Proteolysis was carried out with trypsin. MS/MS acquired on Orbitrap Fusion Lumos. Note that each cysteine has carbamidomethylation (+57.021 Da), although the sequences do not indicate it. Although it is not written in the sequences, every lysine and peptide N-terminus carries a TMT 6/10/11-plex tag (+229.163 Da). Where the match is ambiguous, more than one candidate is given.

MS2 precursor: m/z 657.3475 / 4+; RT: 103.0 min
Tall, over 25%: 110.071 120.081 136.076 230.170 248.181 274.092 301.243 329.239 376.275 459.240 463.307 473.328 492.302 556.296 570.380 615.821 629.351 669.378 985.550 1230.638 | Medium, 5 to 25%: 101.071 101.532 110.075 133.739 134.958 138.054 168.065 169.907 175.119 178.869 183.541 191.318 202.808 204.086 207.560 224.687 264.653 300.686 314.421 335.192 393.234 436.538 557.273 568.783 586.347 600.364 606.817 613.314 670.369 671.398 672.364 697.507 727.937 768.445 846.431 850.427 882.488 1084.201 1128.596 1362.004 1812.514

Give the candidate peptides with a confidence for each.
* DNPLVNYTHIPSTVMDHSK (99%)

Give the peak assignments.
110.071 = immonium H, 136.076 = immonium Y, 230.170 = whole tag, 300.686 = y3²⁺, 376.275 = y1, 459.240 = b2, 463.307 = y2, 556.296 = b3, 600.364 = y3, 606.817 = y9-H2O²⁺, 615.821 = y9²⁺, 669.378 = b4, 672.364 = y10²⁺, 768.445 = b5, 846.431 = y5, 882.488 = b6, 1128.596 = b8-H2O, 1230.638 = y9

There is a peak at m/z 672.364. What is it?
Assignment for m/z 672.364: y10²⁺, i.e. the last 10 residues (IPSTVMDHSK), charge 2+.

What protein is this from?
Sulfotransferase (SULT1B1, M3W895), residues 235 to 253.

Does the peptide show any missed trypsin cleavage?
No.